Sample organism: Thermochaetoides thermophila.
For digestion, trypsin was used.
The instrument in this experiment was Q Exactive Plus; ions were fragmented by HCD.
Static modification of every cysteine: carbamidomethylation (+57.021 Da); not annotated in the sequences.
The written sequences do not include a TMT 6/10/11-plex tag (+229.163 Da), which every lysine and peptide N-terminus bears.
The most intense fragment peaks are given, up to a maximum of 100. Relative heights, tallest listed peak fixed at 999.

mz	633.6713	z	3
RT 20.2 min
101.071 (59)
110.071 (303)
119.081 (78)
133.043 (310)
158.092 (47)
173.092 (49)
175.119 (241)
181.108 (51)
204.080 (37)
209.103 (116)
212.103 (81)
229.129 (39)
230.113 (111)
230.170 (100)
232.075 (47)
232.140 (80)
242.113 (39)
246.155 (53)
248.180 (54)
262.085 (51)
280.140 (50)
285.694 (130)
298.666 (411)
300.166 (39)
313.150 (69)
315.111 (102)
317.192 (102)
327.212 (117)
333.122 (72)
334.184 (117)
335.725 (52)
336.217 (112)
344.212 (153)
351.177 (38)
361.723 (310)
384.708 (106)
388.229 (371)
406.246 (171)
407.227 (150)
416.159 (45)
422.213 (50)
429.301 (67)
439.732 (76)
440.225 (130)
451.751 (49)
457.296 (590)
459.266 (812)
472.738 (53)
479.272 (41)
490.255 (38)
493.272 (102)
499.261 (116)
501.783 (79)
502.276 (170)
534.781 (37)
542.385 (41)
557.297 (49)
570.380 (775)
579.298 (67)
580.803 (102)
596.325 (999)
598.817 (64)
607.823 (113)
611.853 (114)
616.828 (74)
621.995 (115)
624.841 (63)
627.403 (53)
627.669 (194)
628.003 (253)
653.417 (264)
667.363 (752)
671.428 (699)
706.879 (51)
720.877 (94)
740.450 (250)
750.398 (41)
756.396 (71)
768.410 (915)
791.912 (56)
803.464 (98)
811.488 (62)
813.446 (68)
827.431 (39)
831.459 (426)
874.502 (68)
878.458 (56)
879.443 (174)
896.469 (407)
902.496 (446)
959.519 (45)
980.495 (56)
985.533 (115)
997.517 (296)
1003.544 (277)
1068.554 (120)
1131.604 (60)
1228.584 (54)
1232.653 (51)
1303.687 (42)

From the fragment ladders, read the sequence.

Taking the precursor at m/z 633.6713 with its charge of 3+, we get a neutral mass of 1897.992 Da.

y series, C-terminal residue first, counted from water plus a proton (19.018):
y1 175.119: +156.101 = R
y2 246.155: +71.036 = A
y3 317.192: +71.037 = A
y4 388.229: +71.037 = A
y5 459.266: +71.037 = A
y6 596.325: +137.059 = H
y7 667.363: +71.038 = A
y8 768.410: +101.047 = T
y9 896.469: +128.059 = Q
y10 997.517: +101.048 = T
y11 1068.554: +71.037 = A
y12 1228.584: +160.030 = C(+57.02)
The last y ion falls 670.42 short of MH+, which corresponds to unidentified residues

b series, reading in from the N-terminus, initial value a proton (1.007):
b1 344.212: +343.205 = N with the terminal +229.16
b2 457.296: +113.084 = L/I
b3 570.380: +113.084 = L/I
b4 671.428: +101.048 = T
b5 831.459: +160.031 = C(+57.02)
b6 902.496: +71.037 = A
b7 1003.544: +101.048 = T
b8 1131.604: +128.060 = Q
b9 1232.653: +101.049 = T
b10 1303.687: +71.034 = A

We match the spectrum to NLLTCATQTAHAAAAR, calculated mass 1898.000 Da. The ladders do not distinguish L from I.

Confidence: 99%
Interpreted peaks: Imm-Q = 101.071 | Imm-H = 110.071 | Imm-C(cam) = 133.043 | y1-NH3 = 158.092 | internal AT = 173.092 | y1 = 175.119 | internal AH-CO = 181.108 | internal CA-CO = 204.080 | internal AH = 209.103 | internal TQ-H2O = 212.103 | y2-NH3 = 229.129 | internal TQ = 230.113 | tag ion = 230.170 | internal CA = 232.075 | y2 = 246.155 | internal TC = 262.085 | internal AHA = 280.140 | y6++ = 298.666 | y3-NH3 = 300.166 | internal TCA-H2O = 315.111 | y3 = 317.192 | internal TCA = 333.122 | y7++ = 334.184 | b1 = 344.212 | internal AHAA = 351.177 | y8++ = 384.708 | y4 = 388.229 | a2 = 429.301 | y9-H2O++ = 439.732 | y9-NH3++ = 440.225 | b2 = 457.296 | y5 = 459.266 | y10-H2O++ = 490.255 | y10++ = 499.261 | y11++ = 534.781 | a3 = 542.385 | b3 = 570.380 | y6-NH3 = 579.298 | y6 = 596.325 | parent-H2O+++ = 627.669 | parent-NH3+++ = 628.003 | b4-H2O = 653.417 | y7 = 667.363 | b4 = 671.428 | b11++ = 720.877 | y8-H2O = 750.398 | b12++ = 756.396 | y8 = 768.410 | b13++ = 791.912 | a5 = 803.464 | b5-H2O = 813.446 | b14++ = 827.431 | b5 = 831.459 | a6 = 874.502 | y9-H2O = 878.458 | y9-NH3 = 879.443 | y9 = 896.469 | b6 = 902.496 | y10-NH3 = 980.495 | b7-H2O = 985.533 | y10 = 997.517 | b7 = 1003.544 | y11 = 1068.554 | b8 = 1131.604 | y12 = 1228.584 | b9 = 1232.653 | b10 = 1303.687